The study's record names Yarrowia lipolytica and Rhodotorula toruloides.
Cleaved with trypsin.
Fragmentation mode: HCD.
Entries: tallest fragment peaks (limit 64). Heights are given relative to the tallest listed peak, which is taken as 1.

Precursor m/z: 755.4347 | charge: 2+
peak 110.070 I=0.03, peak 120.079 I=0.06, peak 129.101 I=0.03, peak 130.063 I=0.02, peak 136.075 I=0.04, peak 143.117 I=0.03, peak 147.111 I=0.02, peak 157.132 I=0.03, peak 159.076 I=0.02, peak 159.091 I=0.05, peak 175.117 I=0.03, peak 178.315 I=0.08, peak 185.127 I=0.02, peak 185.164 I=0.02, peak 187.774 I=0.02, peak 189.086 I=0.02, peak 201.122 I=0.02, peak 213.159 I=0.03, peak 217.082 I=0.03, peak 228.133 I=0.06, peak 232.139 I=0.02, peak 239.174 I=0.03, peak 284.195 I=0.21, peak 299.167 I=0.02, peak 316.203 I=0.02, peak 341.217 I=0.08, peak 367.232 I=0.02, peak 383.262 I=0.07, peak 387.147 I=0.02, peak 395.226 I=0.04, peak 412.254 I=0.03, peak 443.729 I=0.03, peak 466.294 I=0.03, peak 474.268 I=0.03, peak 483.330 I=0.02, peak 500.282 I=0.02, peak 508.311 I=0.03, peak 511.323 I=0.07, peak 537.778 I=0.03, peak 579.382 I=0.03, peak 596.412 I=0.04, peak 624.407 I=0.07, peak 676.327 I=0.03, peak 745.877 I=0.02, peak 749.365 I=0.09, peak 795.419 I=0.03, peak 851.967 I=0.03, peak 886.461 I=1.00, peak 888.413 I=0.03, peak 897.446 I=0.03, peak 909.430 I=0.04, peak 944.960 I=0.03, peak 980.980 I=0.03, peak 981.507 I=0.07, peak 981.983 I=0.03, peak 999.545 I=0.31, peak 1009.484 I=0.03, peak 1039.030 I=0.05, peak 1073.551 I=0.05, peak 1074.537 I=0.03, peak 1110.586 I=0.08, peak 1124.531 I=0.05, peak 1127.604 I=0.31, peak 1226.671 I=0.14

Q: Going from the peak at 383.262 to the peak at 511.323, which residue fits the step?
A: It works out to 128.061, which fits glutamine (Q) (residue mass 128.059).

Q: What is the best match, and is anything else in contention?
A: GIIVQLPLSDEIGR (confidence 0.99)

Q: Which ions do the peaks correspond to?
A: a2 143.117; y1 175.117; IV-28 internal 185.164; LS internal 201.122; IV internal 213.159; VQ internal 228.133; y2 232.139; b3 284.195; IVQ internal 341.217; b4 383.262; y8(2+) 443.729; y4 474.268; a5 483.330; y9(2+) 500.282; b5 511.323; a6 596.412; b6 624.407; y6 676.327; y8 886.461; y9 999.545; y10-17 1110.586; y10 1127.604; y11 1226.671

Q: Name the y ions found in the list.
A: y1, y2, y4, y6, y8, y9, y10 and y11.

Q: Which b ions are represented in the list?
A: b3, b4, b5 and b6.

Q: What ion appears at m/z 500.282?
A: m/z: 500.282 | Ion: y9(2+) | Description: the last 9 residues (LPLSDEIGR), charge 2+

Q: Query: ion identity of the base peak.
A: m/z 886.461 is labelled y8, which refers to the last 8 residues (PLSDEIGR), charge 1+.